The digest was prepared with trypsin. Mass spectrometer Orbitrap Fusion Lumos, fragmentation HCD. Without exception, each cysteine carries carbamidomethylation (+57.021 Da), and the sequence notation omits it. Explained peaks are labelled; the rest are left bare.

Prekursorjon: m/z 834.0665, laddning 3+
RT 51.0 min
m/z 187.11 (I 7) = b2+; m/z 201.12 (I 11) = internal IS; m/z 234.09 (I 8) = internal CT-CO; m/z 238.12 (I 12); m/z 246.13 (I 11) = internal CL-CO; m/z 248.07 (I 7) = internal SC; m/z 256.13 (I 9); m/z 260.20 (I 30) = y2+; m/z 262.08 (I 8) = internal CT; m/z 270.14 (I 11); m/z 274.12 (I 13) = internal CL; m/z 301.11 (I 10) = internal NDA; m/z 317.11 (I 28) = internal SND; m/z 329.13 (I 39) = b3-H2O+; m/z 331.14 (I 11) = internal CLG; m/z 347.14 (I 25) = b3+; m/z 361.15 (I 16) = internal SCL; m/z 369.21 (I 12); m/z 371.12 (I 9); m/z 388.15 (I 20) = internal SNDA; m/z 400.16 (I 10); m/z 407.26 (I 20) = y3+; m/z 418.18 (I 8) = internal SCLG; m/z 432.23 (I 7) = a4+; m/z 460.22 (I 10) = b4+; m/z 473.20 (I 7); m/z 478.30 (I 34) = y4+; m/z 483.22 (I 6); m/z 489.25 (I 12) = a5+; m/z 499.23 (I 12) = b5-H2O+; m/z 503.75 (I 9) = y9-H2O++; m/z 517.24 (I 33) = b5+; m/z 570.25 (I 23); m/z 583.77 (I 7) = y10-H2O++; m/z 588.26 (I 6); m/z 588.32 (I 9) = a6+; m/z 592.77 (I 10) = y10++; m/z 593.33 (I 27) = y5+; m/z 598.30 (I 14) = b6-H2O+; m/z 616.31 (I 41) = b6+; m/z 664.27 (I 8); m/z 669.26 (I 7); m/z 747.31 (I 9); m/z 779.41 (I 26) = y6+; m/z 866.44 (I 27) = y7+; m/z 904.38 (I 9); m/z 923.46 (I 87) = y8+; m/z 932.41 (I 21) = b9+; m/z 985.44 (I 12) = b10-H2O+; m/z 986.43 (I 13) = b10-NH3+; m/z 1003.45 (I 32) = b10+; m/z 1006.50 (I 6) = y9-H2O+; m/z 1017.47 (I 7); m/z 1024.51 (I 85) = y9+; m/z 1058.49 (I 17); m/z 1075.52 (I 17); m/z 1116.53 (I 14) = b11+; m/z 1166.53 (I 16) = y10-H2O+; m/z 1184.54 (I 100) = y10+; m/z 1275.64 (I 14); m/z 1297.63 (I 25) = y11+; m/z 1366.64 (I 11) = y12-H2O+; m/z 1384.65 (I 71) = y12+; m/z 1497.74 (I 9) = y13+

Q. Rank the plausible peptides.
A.
#1 VSCLGVSNDAISLCTGSWDAFLK, very high